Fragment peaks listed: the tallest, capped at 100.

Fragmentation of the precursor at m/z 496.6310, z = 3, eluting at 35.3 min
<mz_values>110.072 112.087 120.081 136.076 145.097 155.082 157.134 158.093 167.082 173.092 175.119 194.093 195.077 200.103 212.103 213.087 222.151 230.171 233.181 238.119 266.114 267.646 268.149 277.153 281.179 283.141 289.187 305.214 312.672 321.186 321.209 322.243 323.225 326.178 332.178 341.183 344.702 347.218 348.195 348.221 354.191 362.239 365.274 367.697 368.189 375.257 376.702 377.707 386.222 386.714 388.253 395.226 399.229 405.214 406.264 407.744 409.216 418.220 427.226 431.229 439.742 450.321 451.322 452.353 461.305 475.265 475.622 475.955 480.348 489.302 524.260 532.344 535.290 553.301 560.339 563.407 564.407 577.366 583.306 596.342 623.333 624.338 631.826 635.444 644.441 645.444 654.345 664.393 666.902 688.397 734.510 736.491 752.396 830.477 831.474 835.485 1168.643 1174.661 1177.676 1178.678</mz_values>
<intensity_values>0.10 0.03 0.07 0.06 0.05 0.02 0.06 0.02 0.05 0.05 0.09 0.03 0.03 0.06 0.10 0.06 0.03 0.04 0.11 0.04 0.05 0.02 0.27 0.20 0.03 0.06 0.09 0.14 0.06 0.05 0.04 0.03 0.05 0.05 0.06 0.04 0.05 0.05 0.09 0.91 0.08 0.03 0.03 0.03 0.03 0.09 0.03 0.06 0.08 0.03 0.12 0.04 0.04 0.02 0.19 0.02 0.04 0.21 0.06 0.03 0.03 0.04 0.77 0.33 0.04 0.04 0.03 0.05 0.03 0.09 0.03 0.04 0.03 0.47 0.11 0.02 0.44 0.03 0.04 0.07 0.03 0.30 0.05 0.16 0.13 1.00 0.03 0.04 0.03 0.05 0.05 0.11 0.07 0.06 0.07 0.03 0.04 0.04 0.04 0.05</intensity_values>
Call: [TMTpro]-TM[Oxidation]AQTAIK[TMTpro] (99%)
Intensity explained: 31%; Backbone bonds with an ion: 7 of 7; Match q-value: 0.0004; Order not fixed by the main ion series: none
Interpreted peaks:
- 305.214: intact tag
- 406.264: b1
- 451.322: y1
- 489.302: b2-CH4SO
- 535.290: b2-H2O
- 553.301: b2
- 560.339: b3-CH4SO
- 564.407: y2
- 596.342: a3
- 624.338: b3
- 635.444: y3
- 688.397: b4-CH4SO
- 736.491: y4
- 752.396: b4

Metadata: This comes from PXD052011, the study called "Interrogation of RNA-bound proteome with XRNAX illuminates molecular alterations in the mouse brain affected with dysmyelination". Species: Mus musculus. Recorded for this sample: material: whole brain. The digesting enzyme was trypsin. Which instrument and fragmentation? Q Exactive HF-X and HCD.